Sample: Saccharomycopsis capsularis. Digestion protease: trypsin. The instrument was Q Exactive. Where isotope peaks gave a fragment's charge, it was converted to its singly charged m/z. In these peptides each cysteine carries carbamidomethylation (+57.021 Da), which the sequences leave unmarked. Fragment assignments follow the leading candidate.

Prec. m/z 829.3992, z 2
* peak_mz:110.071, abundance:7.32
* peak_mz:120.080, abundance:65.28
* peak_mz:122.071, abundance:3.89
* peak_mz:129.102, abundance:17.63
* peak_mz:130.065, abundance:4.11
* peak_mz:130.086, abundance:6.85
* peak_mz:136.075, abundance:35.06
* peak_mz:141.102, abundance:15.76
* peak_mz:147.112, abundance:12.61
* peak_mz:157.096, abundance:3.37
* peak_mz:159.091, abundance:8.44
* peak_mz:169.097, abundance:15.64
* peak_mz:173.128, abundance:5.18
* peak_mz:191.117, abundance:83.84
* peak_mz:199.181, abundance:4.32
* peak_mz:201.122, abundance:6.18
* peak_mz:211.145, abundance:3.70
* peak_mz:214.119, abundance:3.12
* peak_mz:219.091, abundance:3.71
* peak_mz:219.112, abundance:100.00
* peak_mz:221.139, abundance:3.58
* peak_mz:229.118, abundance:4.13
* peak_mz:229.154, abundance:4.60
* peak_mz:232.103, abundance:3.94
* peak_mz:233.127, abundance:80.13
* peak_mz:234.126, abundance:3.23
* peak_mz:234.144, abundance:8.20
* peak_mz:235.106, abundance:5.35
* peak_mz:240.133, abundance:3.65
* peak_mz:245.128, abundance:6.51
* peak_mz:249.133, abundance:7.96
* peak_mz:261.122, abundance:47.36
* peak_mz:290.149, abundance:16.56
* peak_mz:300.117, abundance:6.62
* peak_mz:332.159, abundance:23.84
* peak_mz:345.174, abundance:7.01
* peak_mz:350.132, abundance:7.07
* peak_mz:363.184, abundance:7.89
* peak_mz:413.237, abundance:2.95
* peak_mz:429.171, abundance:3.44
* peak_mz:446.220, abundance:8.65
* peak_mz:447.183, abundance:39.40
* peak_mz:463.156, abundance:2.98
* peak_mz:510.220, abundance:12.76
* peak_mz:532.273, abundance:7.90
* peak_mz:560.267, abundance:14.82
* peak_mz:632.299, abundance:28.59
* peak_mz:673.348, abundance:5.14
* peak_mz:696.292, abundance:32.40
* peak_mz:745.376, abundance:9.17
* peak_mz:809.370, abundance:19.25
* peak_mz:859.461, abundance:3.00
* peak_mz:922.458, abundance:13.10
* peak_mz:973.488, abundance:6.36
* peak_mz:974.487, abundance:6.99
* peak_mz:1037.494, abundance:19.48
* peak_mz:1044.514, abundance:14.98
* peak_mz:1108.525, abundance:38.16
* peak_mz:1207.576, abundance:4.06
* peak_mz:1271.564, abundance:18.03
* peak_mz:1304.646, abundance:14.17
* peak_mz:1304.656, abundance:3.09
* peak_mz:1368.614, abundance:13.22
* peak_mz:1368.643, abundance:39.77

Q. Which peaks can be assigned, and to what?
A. 147.112 -> y1, 234.144 -> y2, 363.184 -> y3, 510.220 -> y4, 696.292 -> y5, 809.370 -> y6, 922.458 -> y7, 1037.494 -> y8, 1108.525 -> y9, 1368.643 -> y11, 219.112 -> b2, 290.149 -> b3, 129.102 -> y1-H2O, 130.086 -> y1-NH3, 345.174 -> y3-H2O, 446.220 -> y4-CH4SO, 632.299 -> y5-CH4SO, 973.488 -> y8-CH4SO, 1304.646 -> y11-CH4SO, 191.117 -> a2, 141.102 -> int(AP-CO), 169.097 -> int(AP), 201.122 -> int(DL-CO), 229.118 -> int(DL), 233.127 -> int(PY-CO), 235.106 -> int(YA), 261.122 -> int(PY), 332.159 -> int(APY), 350.132 -> int(YAD), 413.237 -> int(ADLI), 447.183 -> int(PYAD), 560.267 -> int(PYADL), 673.348 -> int(PYADLI), 120.080 -> imm F, 136.075 -> imm Y, 159.091 -> imm W, 974.487 -> y8-CH4SO isotope

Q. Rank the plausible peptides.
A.
  AFAPYADLIWM(+15.99)ESK (confidence 0.99)